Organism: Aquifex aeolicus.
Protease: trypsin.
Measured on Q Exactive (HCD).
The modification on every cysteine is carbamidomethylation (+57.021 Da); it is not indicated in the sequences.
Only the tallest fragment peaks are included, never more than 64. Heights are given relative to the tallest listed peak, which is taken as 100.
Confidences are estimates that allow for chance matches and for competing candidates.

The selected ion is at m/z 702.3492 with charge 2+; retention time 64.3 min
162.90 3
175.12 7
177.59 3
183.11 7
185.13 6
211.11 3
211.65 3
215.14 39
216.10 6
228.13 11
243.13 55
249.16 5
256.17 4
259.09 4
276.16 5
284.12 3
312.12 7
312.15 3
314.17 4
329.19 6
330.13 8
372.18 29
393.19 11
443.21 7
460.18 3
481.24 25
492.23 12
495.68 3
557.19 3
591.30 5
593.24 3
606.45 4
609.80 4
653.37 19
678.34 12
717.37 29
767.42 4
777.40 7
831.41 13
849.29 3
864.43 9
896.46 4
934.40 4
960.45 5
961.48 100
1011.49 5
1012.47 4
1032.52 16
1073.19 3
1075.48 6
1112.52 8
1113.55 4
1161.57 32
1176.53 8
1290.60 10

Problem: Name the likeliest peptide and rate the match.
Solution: IEEAPSVSVSEEK 99%

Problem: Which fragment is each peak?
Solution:
  276.16 y2
  492.23 y4
  591.30 y5
  678.34 y6
  777.40 y7
  864.43 y8
  961.48 y9
  481.24 y9²⁺
  1032.52 y10
  1161.57 y11
  1290.60 y12
  243.13 b2
  372.18 b3
  443.21 b4
  215.14 a2
  259.09 internal-EE
  312.12 internal-EEA-H2O
  330.13 internal-EEA

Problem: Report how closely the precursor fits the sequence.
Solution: Calculation gives m/z 702.3487, hence an error of +0.8 ppm.